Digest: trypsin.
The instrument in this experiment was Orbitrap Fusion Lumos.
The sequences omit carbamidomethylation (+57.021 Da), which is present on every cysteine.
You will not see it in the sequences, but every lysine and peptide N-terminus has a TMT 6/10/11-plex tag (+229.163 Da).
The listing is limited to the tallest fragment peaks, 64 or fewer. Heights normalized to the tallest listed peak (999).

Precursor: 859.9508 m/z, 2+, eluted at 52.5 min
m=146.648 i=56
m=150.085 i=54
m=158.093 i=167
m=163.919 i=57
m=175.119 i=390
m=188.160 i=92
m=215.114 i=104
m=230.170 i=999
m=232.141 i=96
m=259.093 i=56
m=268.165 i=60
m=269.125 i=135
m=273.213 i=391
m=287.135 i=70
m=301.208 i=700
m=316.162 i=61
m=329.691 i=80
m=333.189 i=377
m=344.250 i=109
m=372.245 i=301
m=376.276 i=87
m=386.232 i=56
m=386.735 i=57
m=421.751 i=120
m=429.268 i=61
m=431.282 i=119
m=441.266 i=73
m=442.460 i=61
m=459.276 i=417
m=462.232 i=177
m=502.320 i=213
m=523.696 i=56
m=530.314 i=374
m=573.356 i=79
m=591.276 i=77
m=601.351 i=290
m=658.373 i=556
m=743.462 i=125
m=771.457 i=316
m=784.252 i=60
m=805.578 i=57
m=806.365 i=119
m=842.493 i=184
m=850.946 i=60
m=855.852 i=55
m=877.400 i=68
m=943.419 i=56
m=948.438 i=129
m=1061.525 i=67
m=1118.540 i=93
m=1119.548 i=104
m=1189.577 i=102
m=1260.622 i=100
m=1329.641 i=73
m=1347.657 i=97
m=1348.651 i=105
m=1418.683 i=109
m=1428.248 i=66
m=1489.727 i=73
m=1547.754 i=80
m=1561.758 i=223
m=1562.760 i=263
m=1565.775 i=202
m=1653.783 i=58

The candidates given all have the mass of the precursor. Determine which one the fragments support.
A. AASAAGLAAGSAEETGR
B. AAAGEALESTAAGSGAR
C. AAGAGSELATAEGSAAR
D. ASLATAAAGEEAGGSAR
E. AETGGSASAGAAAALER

A

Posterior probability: 99%
Annotation: 158.093 (y1-NH3), 175.119 (y1), 215.114 (y2-NH3), 230.170 (whole tag), 232.141 (y2), 259.093 (int(EE)), 273.213 (a1), 287.135 (int(SAAG)), 301.208 (b1), 316.162 (y3-NH3), 333.189 (y3), 344.250 (a2), 372.245 (b2), 431.282 (a3), 441.266 (b3-H2O), 459.276 (b3), 462.232 (y4), 502.320 (a4), 530.314 (b4), 573.356 (a5), 591.276 (y5), 601.351 (b5), 658.373 (b6), 743.462 (a7), 771.457 (b7), 806.365 (y8), 842.493 (b8), 850.946 (prec-H2O(2+)), 877.400 (y9), 948.438 (y10), 1061.525 (y11), 1118.540 (y12), 1119.548 (y12 M+1), 1189.577 (y13), 1260.622 (y14), 1329.641 (y15-H2O), 1347.657 (y15), 1348.651 (y15 M+1), 1418.683 (y16)